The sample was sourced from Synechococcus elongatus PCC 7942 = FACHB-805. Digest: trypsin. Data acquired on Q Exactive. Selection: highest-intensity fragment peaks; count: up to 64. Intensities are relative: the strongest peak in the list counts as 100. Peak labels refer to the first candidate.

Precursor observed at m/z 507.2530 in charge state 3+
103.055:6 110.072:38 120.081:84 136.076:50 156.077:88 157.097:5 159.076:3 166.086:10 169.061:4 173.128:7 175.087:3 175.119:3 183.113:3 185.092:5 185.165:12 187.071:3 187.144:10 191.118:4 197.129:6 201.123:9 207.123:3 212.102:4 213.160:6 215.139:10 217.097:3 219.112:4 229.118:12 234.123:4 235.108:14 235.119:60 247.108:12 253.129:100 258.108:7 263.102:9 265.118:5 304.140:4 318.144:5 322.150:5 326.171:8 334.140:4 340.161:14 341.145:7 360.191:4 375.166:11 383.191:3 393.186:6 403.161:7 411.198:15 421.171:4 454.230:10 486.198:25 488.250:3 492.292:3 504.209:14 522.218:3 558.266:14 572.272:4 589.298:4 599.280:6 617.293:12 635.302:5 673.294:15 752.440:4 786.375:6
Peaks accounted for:
156.08 → y(1)
253.13 → y(2)
340.16 → y(3)
411.20 → y(4)
558.27 → y(5)
673.29 → y(6)
786.38 → y(7)
187.07 → b(2)
258.11 → b(3)
421.17 → b(4)
522.22 → b(5)
635.30 → b(6)
235.12 → y(2)-H2O
322.15 → y(3)-H2O
393.19 → y(4)-H2O
169.06 → b(2)-H2O
403.16 → b(4)-H2O
504.21 → b(5)-H2O
617.29 → b(6)-H2O
159.08 → a(2)
157.10 → int(SP-CO)
185.09 → int(SP)
185.17 → int(LV-CO)
187.14 → int(TL-CO)
191.12 → int(FA-CO)
197.13 → int(TL-H2O)
201.12 → int(LD-CO)
213.16 → int(LV)
215.14 → int(TL)
219.11 → int(FA)
229.12 → int(LD)
235.11 → int(AY)
247.11 → int(YT-H2O)
263.10 → int(DF)
265.12 → int(YT)
334.14 → int(DFA)
110.07 → imm H
120.08 → imm F
136.08 → imm Y
Rank 1: EGAYTLVLDFASPH [very strong]
Monoisotopic mass: 1518.7355 Da; Mass error: +1.1 ppm; Explained intensity: 82%; Cleavages seen: 12 of 13; Species: Synechococcus elongatus; Neutral mass: 1518.737 Da; Specificity: one end was not made by the enzyme; Residues whose order the peaks leave open: E1-G2